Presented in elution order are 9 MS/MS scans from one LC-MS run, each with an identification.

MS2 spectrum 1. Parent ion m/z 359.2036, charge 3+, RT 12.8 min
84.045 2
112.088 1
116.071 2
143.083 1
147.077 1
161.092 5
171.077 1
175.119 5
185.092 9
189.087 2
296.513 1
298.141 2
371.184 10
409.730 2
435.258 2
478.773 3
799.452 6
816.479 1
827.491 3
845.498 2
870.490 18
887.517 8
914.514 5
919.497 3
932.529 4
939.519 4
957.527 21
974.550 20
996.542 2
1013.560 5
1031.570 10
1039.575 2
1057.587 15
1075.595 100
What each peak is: 175.119 -> y1 +R; 816.479 -> y6; 887.517 -> y7 +A; 296.513 -> y7³⁺; 974.550 -> y8 +S; 189.087 -> b2 +TS; 799.452 -> y6-NH3; 870.490 -> y7-NH3; 435.258 -> y7-H2O²⁺; 957.527 -> y8-NH3; 478.773 -> y8-H2O²⁺; 171.077 -> b2-H2O; 161.092 -> a2; 1075.595 -> precursor; 84.045 -> immonium E-H2O; 112.088 -> immonium R-NH3
Top hit: TSASRIRER
How sure: 0.98
Molecular formula: C42H78N18O15
Theoretical neutral mass: 1074.5894 Da

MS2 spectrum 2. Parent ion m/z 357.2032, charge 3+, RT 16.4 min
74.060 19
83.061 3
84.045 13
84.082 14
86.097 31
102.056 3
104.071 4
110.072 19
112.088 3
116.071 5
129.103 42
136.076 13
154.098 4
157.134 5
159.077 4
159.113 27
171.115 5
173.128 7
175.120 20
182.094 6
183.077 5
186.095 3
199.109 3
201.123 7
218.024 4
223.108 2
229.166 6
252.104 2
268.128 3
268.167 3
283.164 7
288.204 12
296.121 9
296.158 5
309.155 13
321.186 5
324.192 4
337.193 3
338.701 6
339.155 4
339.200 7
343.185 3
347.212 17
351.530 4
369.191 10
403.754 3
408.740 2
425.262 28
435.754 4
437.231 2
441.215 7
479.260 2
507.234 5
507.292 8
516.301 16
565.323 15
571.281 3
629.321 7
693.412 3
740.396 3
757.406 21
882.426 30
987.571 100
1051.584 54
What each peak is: 175.120 -> y1 +R; 288.204 -> y2 +I; 425.262 -> y3 +H; 629.321 -> y5 +GM(+15.99); 435.754 -> y7²⁺ +IK; 565.323 -> y5-CH4SO; 740.396 -> y6-NH3; 403.754 -> y7-CH4SO²⁺; 182.094 -> b2-H2O; 183.077 -> b2-NH3; 296.158 -> b3-NH3; 351.530 -> precursor-NH3³⁺; 84.045 -> immonium Q-NH3; 84.082 -> immonium K-NH3; 86.097 -> immonium L/I; 110.072 -> immonium H; 112.088 -> immonium R-NH3
Top hit: QAIKGM(+15.99)HIR
How sure: 0.99
Molecular formula: C45H80N16O12S
Theoretical neutral mass: 1068.5862 Da

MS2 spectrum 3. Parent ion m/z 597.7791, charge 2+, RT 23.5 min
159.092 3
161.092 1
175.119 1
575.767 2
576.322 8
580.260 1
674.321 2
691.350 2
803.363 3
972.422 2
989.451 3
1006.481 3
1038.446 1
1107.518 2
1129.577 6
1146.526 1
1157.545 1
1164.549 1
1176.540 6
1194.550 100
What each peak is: 175.119 -> y1 +R; 576.322 -> y5; 691.350 -> y6 +D; 1006.481 -> y8 +WE; 1107.518 -> y9 +T; 674.321 -> y6-NH3; 803.363 -> y7-NH3; 989.451 -> y8-NH3; 161.092 -> a2; 1194.550 -> precursor; 159.092 -> immonium W
Top hit: STWEDSRTGR
How sure: 0.99
Molecular formula: C48H75N17O19
Theoretical neutral mass: 1193.5425 Da

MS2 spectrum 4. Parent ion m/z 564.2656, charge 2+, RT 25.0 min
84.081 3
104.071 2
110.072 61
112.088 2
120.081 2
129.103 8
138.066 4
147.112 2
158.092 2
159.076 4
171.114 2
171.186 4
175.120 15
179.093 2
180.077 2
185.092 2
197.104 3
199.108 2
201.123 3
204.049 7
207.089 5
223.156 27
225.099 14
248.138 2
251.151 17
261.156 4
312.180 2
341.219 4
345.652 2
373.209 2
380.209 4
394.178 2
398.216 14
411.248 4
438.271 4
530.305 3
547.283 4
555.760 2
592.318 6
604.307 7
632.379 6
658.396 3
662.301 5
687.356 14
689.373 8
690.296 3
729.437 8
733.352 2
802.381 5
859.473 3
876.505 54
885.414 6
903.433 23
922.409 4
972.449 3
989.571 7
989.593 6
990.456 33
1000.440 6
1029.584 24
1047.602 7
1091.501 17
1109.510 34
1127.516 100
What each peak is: 175.120 -> y1 +R; 312.180 -> y2 +H; 411.248 -> y3 +V; 687.356 -> y5 +FE; 802.381 -> y6 +D; 903.433 -> y7 +T; 990.456 -> y8 +S; 225.099 -> b2 +HS; 158.092 -> y1-NH3; 885.414 -> y7-H2O; 972.449 -> y8-H2O; 207.089 -> b2-H2O; 197.104 -> a2; 555.760 -> precursor-NH3²⁺; 110.072 -> immonium H; 112.088 -> immonium R-NH3; 120.081 -> immonium F
Top hit: HSTDFEVHR
How sure: 0.99
Molecular formula: C48H70N16O16
Theoretical neutral mass: 1126.5156 Da
Probably co-isolated: HIFAKVQQR [z=2] - 251.151 -> b2; 530.305 -> y4; 658.396 -> y5; 729.437 -> y6; 876.505 -> y7; 989.593 -> y8

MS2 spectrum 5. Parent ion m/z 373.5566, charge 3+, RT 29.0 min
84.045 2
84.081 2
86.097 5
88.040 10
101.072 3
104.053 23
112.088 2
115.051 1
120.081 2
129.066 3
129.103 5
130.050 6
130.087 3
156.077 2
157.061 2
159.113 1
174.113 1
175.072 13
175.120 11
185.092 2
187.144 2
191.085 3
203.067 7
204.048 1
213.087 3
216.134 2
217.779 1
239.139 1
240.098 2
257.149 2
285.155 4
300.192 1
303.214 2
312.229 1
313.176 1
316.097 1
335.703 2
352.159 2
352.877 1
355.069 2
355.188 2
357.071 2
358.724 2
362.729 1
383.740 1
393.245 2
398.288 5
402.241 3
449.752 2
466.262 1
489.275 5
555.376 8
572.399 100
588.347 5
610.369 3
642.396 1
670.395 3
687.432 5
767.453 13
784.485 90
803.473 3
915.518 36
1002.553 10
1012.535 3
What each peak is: 175.120 -> y1 +R; 402.241 -> y3 +QV; 489.275 -> y4 +S; 588.347 -> y5 +V; 358.724 -> y6²⁺ +K; 803.473 -> y7 +S; 185.092 -> b2-H2O; 84.045 -> immonium Q-NH3; 84.081 -> immonium K-NH3; 86.097 -> immonium L/I; 101.072 -> immonium Q; 112.088 -> immonium R-NH3
Top hit: TTISKVSQVR
How sure: 0.90
Molecular formula: C47H87N15O16
Theoretical neutral mass: 1117.6455 Da

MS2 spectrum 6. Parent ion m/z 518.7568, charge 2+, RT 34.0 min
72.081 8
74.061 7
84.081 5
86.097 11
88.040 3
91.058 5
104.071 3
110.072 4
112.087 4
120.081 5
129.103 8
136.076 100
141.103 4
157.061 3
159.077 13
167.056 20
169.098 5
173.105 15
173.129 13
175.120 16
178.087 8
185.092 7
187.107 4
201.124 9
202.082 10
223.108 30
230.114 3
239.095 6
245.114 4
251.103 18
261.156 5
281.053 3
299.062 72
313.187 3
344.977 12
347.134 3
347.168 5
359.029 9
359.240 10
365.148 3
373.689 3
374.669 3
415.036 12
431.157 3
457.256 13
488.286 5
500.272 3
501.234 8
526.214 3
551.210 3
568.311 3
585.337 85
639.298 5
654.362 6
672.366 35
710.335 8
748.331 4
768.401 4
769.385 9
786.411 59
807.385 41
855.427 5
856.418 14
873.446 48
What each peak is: 175.120 -> y1 +R; 359.240 -> y3 +AL; 488.286 -> y4 +E; 585.337 -> y5 +P; 672.366 -> y6 +S; 786.411 -> y7 +N; 873.446 -> y8 +S; 251.103 -> b2 +YS; 365.148 -> b3 +N; 568.311 -> y5-NH3; 654.362 -> y6-H2O; 768.401 -> y7-H2O; 769.385 -> y7-NH3; 855.427 -> y8-H2O; 856.418 -> y8-NH3; 347.134 -> b3-H2O; 223.108 -> a2; 185.092 -> int SP; 202.082 -> int SN; 86.097 -> immonium L/I; 112.087 -> immonium R-NH3; 136.076 -> immonium Y
Top hit: YSNSPEALR
How sure: 0.99
Molecular formula: C44H69N13O16
Theoretical neutral mass: 1035.4985 Da

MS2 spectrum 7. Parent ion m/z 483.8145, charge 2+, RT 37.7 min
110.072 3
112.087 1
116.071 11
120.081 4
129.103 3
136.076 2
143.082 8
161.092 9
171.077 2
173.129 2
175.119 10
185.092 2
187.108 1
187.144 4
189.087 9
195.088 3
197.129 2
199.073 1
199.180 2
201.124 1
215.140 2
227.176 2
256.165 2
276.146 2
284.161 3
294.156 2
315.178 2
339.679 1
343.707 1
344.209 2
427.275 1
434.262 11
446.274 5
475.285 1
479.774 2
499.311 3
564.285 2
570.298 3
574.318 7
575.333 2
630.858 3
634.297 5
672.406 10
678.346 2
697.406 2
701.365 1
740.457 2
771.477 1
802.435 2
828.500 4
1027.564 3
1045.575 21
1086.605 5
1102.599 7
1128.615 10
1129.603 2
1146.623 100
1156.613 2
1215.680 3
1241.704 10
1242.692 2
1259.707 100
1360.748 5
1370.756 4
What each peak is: 175.119 -> y1 +R; 499.311 -> y4 +PAR; 740.457 -> y7 +AAV; 427.275 -> y8²⁺ +L; 227.176 -> b2 +IL; 199.180 -> a2; 112.087 -> immonium R-NH3
Top hit: ILAAVPARR
How sure: 0.90
Molecular formula: C43H79N15O10
Theoretical neutral mass: 965.6134 Da

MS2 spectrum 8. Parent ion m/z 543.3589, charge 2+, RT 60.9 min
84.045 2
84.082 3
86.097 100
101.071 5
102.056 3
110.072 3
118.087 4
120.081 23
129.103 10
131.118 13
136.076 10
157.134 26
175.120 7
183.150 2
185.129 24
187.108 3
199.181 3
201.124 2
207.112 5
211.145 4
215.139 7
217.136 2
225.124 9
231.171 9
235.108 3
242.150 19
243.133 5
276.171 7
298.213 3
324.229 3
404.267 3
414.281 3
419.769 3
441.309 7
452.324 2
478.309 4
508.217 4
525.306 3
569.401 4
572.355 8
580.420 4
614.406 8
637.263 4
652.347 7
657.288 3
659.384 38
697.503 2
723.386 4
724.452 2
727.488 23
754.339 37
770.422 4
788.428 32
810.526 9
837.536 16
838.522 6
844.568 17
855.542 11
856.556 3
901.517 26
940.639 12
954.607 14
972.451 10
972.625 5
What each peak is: 118.087 -> y1 +V; 231.171 -> y2 +I; 441.309 -> y4 +PI; 569.401 -> y5 +K; 697.503 -> y6 +K; 844.568 -> y7 +F; 972.625 -> y8 +Q; 242.150 -> b2 +IQ; 855.542 -> b7; 414.281 -> y7-NH3²⁺; 478.309 -> y8-NH3²⁺; 225.124 -> b2-NH3; 724.452 -> b6-H2O; 837.536 -> b7-H2O; 838.522 -> b7-NH3; 419.769 -> b7-NH3²⁺; 324.229 -> int PII; 404.267 -> int FKK; 452.324 -> int KPII; 84.045 -> immonium Q-NH3; 84.082 -> immonium K-NH3; 86.097 -> immonium L/I; 101.071 -> immonium Q; 120.081 -> immonium F
Top hit: IQFKKPIIV
How sure: 0.99
Molecular formula: C54H92N12O11
Theoretical neutral mass: 1084.7009 Da
Probably co-isolated: AIIESGGGILR [z=2] - 175.120 -> y1; 185.129 -> b2; 298.213 -> b3; 572.355 -> y6; 659.384 -> y7; 788.428 -> y8; 901.517 -> y9

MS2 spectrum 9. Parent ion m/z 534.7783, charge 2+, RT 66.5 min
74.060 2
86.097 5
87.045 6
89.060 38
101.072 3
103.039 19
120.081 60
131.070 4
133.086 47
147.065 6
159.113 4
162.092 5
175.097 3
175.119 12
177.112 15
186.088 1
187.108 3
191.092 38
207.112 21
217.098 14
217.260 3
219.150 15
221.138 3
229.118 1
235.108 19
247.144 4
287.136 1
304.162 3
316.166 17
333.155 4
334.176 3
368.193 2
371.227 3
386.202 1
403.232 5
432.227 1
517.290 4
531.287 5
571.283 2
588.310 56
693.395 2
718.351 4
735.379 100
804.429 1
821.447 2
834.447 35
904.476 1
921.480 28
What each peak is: 175.119 -> y1 +R; 304.162 -> y2 +E; 403.232 -> y3 +V; 531.287 -> y4 +Q; 588.310 -> y5 +G; 735.379 -> y6 +F; 368.193 -> y6²⁺; 834.447 -> y7 +V; 921.480 -> y8 +S; 235.108 -> b2 +FS; 334.176 -> b3 +V; 287.136 -> y2-NH3; 386.202 -> y3-NH3; 571.283 -> y5-NH3; 718.351 -> y6-NH3; 217.098 -> b2-H2O; 316.166 -> b3-H2O; 207.112 -> a2; 159.113 -> int SV-CO; 186.088 -> int GQ; 187.108 -> int SV; 219.150 -> int VF-CO; 229.118 -> int VE; 247.144 -> int VF; 333.155 -> int FGQ; 432.227 -> int VFGQ; 101.072 -> immonium Q; 120.081 -> immonium F
Top hit: FSVFGQVER
How sure: 0.99
Molecular formula: C49H73N13O14
Theoretical neutral mass: 1067.5400 Da

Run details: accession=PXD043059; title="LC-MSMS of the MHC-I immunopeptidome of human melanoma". The sample material stems from Homo sapiens. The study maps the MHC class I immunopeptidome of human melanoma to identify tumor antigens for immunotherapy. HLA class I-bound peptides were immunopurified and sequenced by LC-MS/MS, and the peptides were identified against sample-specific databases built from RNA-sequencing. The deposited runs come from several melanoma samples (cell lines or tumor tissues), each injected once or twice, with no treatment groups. Recorded for this sample: extract: MHC class I immunoprecipitated peptides. Protease: none. Data were collected on orbitrap.